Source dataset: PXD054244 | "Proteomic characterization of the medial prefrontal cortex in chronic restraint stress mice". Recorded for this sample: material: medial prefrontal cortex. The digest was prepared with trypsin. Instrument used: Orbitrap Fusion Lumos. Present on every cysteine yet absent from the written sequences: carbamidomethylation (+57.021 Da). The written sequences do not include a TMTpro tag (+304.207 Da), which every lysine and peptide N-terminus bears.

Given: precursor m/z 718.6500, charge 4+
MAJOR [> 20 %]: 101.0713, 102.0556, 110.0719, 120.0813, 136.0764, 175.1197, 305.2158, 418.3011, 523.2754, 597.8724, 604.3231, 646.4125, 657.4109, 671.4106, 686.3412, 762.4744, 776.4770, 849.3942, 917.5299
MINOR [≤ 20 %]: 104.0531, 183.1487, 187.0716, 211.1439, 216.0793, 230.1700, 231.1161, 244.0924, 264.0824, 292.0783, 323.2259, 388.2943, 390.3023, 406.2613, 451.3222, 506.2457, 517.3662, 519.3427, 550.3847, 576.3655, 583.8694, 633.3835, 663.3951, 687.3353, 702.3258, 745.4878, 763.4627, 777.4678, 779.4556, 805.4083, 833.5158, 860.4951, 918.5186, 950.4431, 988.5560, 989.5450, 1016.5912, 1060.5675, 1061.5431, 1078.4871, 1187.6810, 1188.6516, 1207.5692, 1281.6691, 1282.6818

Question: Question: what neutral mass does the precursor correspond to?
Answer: The neutral mass is 2870.571 Da, from (m/z − 1.00728) × 4.

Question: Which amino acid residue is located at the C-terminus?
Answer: The residue is arginine (R).

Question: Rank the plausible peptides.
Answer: TLGGEKFPLIEQTYYPNHR
Probability correct: 99%
Other possibilities: none found

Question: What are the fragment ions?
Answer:
101.0713: Q immonium
102.0556: E immonium
110.0719: H immonium
120.0813: F immonium
136.0764: Y immonium
175.1197: y1
183.1487: internal PL-CO
187.0716: internal GE
211.1439: internal PL
244.0924: internal GGE
305.2158: tag ion
406.2613: b1
506.2457: y4-NH3
519.3427: b2
523.2754: y4
576.3655: b3
597.8724: b6^2
633.3835: b4
671.4106: b7^2
686.3412: y5
776.4770: b9^2
849.3942: y6
950.4431: y7
1078.4871: y8
1207.5692: y9

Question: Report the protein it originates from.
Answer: Synapsin-2 (Syn2, Q64332), residues 239 to 257.